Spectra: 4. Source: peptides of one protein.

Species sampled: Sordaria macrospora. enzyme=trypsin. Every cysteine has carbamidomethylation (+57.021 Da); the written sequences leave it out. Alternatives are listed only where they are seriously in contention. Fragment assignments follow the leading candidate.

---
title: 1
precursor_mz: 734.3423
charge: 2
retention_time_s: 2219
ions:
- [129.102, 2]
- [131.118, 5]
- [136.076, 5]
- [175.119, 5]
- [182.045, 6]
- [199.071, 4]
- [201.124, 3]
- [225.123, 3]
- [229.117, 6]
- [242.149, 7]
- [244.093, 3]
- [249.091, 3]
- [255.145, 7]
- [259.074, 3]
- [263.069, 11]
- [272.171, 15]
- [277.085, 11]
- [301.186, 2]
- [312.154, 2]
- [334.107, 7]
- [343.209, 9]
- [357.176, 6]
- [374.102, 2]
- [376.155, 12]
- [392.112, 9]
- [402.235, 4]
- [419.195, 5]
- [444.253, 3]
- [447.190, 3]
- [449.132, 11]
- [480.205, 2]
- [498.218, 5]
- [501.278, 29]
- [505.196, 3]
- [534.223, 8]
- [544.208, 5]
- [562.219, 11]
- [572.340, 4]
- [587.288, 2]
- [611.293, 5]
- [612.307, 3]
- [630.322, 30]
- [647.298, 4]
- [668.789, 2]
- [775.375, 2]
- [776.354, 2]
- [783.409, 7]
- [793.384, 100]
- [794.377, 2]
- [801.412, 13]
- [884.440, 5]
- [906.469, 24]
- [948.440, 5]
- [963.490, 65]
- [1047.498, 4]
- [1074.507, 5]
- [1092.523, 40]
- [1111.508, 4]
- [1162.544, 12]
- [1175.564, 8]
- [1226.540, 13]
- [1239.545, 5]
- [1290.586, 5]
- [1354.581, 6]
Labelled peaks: y1 = 175.119 | y2 = 272.171 | y3 = 343.209 | y4 = 444.253 | y5 = 501.278 | y6 = 630.322 | y7 = 793.384 | y8 = 906.469 | y9 = 963.490 | y10 = 1092.523 | y12 = 1354.581 | b2 = 229.117 | b3 = 376.155 | b4 = 505.196 | b5 = 562.219 | y2-NH3 = 255.145 | y6-H2O = 612.307 | y7-H2O = 775.375 | y7-NH3 = 776.354 | y11-CH4SO = 1175.564 | y12-H2O^2 = 668.789 | b3-CH4SO = 312.154 | b5-CH4SO = 498.218 | b5-H2O = 544.208 | a2 = 201.124 | a5 = 534.223 | internal M(ox)E-CO = 249.091 | internal M(ox)E-H2O = 259.074 | internal DM(ox) = 263.069 | internal M(ox)E = 277.085 | internal M(ox)EG = 334.107 | internal DM(ox)E-H2O = 374.102 | internal DM(ox)E = 392.112 | internal M(ox)EGI = 447.190 | internal DM(ox)EG = 449.132 | immonium Y = 136.076
Call: IDM(ox)EGIYEGTAPR (99%)

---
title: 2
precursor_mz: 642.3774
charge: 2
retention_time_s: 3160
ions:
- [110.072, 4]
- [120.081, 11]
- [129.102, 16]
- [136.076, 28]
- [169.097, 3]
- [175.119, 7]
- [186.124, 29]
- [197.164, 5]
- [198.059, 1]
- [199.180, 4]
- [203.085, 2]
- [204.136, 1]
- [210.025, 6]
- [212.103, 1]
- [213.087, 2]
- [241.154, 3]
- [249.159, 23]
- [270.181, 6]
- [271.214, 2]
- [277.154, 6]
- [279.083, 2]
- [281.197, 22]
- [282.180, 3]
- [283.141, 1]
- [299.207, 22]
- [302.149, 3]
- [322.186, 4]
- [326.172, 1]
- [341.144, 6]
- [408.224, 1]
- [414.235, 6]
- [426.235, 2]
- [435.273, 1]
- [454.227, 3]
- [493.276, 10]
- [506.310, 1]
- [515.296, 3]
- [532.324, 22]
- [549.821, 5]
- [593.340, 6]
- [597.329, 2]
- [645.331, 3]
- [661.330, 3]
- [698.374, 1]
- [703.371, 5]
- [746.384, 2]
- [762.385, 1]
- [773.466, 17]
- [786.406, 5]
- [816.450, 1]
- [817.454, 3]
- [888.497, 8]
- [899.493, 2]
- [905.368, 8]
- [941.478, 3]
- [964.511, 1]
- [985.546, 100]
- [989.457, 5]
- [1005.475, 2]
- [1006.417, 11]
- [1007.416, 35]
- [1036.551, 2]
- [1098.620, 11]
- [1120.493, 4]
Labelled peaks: y1 = 175.119 | y2 = 322.186 | y3 = 435.273 | y4 = 532.324 | y6 = 773.466 | y7 = 888.497 | y8 = 985.546 | y8^2 = 493.276 | y9^2 = 549.821 | b2 = 186.124 | b3 = 299.207 | y4-NH3 = 515.296 | b2-NH3 = 169.097 | b3-H2O = 281.197 | b3-NH3 = 282.180 | a3 = 271.214 | internal PD = 213.087 | internal LPD = 326.172 | internal PDQ = 341.144 | internal LPDQ = 454.227 | immonium F = 120.081
Call: GKLPDQIPLFR (99%)

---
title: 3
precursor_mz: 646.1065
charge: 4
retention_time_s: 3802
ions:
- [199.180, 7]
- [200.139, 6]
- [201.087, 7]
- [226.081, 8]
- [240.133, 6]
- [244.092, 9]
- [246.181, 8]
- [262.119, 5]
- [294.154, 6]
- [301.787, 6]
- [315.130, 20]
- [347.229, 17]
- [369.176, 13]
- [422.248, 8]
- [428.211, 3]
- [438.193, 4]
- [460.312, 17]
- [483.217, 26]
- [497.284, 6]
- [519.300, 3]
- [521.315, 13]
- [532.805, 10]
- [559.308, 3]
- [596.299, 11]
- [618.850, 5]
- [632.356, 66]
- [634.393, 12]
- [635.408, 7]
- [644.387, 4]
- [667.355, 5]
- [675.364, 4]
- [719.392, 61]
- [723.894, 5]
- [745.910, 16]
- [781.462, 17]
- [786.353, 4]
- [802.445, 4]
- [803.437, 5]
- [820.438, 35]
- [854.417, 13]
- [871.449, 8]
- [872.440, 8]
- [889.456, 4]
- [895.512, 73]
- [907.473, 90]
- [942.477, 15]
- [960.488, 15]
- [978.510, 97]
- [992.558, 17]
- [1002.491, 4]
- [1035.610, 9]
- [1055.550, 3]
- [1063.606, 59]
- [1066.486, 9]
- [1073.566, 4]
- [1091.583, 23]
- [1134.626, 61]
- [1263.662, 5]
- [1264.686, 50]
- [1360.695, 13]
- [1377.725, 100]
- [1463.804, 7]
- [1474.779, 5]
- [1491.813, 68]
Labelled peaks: y2 = 246.181 | y3 = 347.229 | y4 = 460.312 | y6 = 632.356 | y7 = 719.392 | y8 = 820.438 | y9 = 907.473 | y10 = 978.510 | y11 = 1091.583 | b4 = 422.248 | b5 = 521.315 | b6 = 634.393 | b7 = 781.462 | b8 = 895.512 | b9 = 992.558 | b10 = 1063.606 | b11 = 1134.626 | b12 = 1263.662 | b13 = 1377.725 | b14^2 = 745.910 | b15^2 = 802.445 | y9-H2O = 889.456 | y10-H2O = 960.488 | y11-H2O = 1073.566 | b11-NH3^2 = 559.308 | b13-NH3 = 1360.695 | a10 = 1035.610 | internal AE = 201.087 | internal EN-H2O = 226.081 | internal PAA = 240.133 | internal EN = 244.092 | internal FN = 262.119 | internal VGH = 294.154 | internal AEN = 315.130 | internal PAAE = 369.176 | internal AENI = 428.211 | internal PAAEN = 483.217 | internal HVLF = 497.284 | internal PAAENI = 596.299
Call: KVGHVLFNPAAENILASTSGDLTVK (99%)

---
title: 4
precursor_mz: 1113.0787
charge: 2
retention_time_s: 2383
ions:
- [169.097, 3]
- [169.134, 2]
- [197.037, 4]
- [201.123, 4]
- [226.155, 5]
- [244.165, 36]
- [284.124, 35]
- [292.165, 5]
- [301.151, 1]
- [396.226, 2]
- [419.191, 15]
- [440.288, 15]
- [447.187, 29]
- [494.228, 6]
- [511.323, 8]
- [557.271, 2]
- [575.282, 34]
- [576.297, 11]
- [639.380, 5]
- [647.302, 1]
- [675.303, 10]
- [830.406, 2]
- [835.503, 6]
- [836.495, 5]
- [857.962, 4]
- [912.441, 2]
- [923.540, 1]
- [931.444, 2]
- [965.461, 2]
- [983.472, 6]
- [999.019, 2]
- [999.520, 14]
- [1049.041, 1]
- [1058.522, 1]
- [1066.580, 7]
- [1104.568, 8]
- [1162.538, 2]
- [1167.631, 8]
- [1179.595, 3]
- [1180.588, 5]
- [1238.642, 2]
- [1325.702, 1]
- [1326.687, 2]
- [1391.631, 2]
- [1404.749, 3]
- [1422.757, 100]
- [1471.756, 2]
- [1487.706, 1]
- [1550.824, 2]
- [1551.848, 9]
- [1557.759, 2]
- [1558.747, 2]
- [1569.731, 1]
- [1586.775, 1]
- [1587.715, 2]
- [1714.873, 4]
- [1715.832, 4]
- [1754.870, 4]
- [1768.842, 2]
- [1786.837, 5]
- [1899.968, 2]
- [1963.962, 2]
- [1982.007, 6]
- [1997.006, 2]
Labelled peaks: y2 = 244.165 | y4 = 440.288 | y5 = 511.323 | y6 = 639.380 | y8 = 835.503 | y11 = 1066.580 | y12 = 1167.631 | y14 = 1325.702 | y15 = 1422.757 | y16 = 1550.824 | y19 = 1899.968 | y20 = 1997.006 | y20^2 = 999.019 | b6 = 675.303 | b10 = 1058.522 | b15 = 1487.706 | b16 = 1586.775 | b20 = 1982.007 | y2-H2O = 226.155 | y15-H2O = 1404.749 | b5-H2O = 494.228 | b16-NH3 = 1569.731 | b18-NH3 = 1768.842 | b20-H2O = 1963.962 | a2 = 201.123 | a6 = 647.302 | prec-NH3^2 = 1104.568 | internal PA = 169.097 | internal PAD = 284.124 | internal YK = 292.165 | internal PVQA = 396.226 | internal PADY = 447.187 | internal PADYK = 575.282
Call: EVPADYKPSATGSSPVQAPVPK (99%)

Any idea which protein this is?
Coronin (SMACR_02227, A0A8S8ZN49).

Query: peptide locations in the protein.
GKLPDQIPLFR (68-78), KVGHVLFNPAAENILASTSGDLTVK (139-163), IDMEGIYEGTAPR (392-404), EVPADYKPSATGSSPVQAPVPK (405-426).

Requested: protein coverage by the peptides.
Coverage by residue: 71 of 614 (12%).